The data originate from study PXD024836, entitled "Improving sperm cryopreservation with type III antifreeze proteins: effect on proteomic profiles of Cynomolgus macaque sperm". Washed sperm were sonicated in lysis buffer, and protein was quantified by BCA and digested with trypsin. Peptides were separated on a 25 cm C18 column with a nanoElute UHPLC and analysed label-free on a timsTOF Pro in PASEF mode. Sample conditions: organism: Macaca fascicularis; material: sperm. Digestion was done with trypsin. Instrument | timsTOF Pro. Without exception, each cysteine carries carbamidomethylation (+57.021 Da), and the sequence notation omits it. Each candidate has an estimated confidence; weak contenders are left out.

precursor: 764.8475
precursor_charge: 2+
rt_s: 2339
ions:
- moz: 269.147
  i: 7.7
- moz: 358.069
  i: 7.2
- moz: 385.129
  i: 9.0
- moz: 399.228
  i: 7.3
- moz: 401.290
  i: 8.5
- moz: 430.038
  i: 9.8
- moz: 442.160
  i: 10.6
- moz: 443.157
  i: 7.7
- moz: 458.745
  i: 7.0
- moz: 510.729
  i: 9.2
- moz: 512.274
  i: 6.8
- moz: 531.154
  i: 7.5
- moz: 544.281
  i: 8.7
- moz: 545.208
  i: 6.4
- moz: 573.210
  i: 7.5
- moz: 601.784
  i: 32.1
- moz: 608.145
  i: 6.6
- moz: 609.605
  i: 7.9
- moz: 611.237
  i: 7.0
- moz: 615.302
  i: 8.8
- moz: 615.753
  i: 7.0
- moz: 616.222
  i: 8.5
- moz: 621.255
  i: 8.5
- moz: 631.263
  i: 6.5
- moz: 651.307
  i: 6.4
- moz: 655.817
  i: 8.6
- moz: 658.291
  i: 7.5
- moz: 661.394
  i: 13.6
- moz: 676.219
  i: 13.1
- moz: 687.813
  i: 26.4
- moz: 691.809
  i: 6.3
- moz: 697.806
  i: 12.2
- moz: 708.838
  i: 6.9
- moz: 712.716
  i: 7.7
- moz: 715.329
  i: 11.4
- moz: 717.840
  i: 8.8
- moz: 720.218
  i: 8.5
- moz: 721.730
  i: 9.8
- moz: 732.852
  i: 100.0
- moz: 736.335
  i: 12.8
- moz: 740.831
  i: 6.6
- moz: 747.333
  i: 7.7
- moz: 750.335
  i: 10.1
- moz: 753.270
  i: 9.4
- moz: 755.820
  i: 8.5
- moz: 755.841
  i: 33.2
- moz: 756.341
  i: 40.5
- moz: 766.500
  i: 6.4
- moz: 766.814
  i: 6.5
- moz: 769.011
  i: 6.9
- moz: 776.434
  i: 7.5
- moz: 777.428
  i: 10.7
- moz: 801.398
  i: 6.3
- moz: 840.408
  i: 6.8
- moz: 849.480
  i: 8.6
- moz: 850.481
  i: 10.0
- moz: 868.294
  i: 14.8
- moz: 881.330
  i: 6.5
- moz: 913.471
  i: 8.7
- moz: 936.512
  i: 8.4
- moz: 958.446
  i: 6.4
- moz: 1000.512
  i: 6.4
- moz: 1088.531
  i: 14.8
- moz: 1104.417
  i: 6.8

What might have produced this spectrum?
GPGDDSSHDLM[Oxidation]LLR
Certainty: 99%

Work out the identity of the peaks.
385.129 is internal PGDD, 401.290 is y3, 442.160 is b5, 544.281 is y9++, 601.784 is y10++, 616.222 is b7, 621.255 is b12++, 655.817 is y12-CH4SO++, 661.394 is y5, 687.813 is y12++, 732.852 is p-CH4SO++, 736.335 is y13++, 753.270 is b8, 755.841 is p-H2O++, 756.341 is p-NH3++, 776.434 is y6, 868.294 is b9, 913.471 is y7, 936.512 is y8-CH4SO, 1000.512 is y8